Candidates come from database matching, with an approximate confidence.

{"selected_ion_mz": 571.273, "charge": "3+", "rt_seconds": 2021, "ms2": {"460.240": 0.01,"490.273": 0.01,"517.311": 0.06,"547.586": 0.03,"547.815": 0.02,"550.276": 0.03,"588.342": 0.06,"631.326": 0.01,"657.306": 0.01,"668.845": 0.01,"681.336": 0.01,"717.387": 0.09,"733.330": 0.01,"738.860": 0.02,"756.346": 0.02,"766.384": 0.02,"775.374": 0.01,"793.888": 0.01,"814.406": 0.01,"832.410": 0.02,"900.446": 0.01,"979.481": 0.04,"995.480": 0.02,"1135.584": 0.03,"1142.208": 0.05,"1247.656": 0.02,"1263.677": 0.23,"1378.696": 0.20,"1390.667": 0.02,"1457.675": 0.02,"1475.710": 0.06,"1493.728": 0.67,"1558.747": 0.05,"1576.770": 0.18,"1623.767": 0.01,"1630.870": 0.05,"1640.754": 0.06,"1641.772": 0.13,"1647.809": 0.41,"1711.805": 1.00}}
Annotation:
m/z 517.311: y4
m/z 588.342: y5
m/z 717.387: y6
m/z 832.410: y7
m/z 979.481: y8
m/z 1135.584: y9
m/z 1263.677: y10
m/z 1378.696: y11
m/z 460.240: y11+++
m/z 1493.728: y12
m/z 1640.754: y13
m/z 733.330: b6
m/z 814.406: y7-H2O
m/z 681.336: y11-NH3++
m/z 1475.710: y12-H2O
m/z 738.860: y12-NH3++
m/z 1576.770: y13-CH4SO
m/z 1623.767: y13-NH3
m/z 1711.805: precursor
Peptide call: AM[Oxidation]DDKRFDEATQLR - firm, 99%
PTMs: oxidation on M2
Molecular formula: C70H114N22O26S
Explained intensity: 74%
Bonds covered: 10 of 13
Species: Homo sapiens
Observed mass: 1710.797 Da
Residues the ladder does not order: T11-R14

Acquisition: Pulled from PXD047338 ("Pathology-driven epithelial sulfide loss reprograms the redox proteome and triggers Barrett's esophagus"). The sample analysed here came from Homo sapiens. The sample: material: esophageal biopsy. Digestion of the proteins employed trypsin. The measurements were made on timsTOF Pro 2.